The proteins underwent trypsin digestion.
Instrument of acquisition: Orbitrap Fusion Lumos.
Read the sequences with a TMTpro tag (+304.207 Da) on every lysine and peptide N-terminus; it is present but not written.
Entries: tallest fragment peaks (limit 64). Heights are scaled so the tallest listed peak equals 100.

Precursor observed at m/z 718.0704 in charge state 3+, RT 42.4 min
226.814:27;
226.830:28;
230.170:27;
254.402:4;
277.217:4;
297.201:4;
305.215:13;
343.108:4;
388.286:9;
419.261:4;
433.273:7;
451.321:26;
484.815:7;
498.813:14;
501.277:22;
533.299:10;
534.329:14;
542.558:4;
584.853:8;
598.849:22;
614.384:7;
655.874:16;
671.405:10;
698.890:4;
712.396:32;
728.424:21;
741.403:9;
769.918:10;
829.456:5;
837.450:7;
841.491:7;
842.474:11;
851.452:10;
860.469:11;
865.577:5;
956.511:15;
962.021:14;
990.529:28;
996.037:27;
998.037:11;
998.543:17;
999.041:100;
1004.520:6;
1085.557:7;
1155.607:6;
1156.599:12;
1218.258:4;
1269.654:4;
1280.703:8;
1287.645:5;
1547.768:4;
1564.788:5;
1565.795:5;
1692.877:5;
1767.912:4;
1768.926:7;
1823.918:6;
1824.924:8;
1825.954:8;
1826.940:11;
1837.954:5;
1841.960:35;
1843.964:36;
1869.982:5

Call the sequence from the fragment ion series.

The precursor is at m/z 718.0704, its charge is 3+, and its neutral mass is 2151.189 Da.

Stepping through the y ions from the C-terminus, beginning from water plus a proton (19.018):
y1 451.321: +432.303 = K(+304.21)
y2 614.384: +163.063 = Y
y3 671.405: +57.021 = G
y4 728.424: +57.019 = G
y5 842.474: +114.050 = N
y6 956.511: +114.037 = N
y7 1085.557: +129.046 = E
y8 1156.599: +71.042 = A
y9 1287.645: +131.046 = M
Intact peptide (MH+) less the final y ion: 864.55 = perhaps K(+304.21) + Q, after taking off the terminal +304.21 (order unknown)

From a start of one proton (1.007), the b ions read from the N-terminal end:
b1 433.273: +432.266 = Q with the terminal +304.21
b2 865.577: +432.304 = K(+304.21)

The assignment is QKMAENNGGYK, and calculation gives its mass as 2151.193 Da.

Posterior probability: 99%
Labelled peaks: 712.396: precursor-17^3+ | 451.321: y1 | 598.849: b5^2+ | 728.424: y4 | 655.874: b6^2+ | 956.511: y6 | 534.329: b4^2+ | 498.813: b3^2+ | 305.215: intact tag | 1156.599: y8 | 842.474: y5 | 860.469: y10^2+ | 851.452: b10^2+ | 671.405: y3 | 769.918: b9^2+ | 741.403: b8^2+ | 614.384: y2 | 433.273: b1 | 1085.557: y7 | 1287.645: y9 | 865.577: b2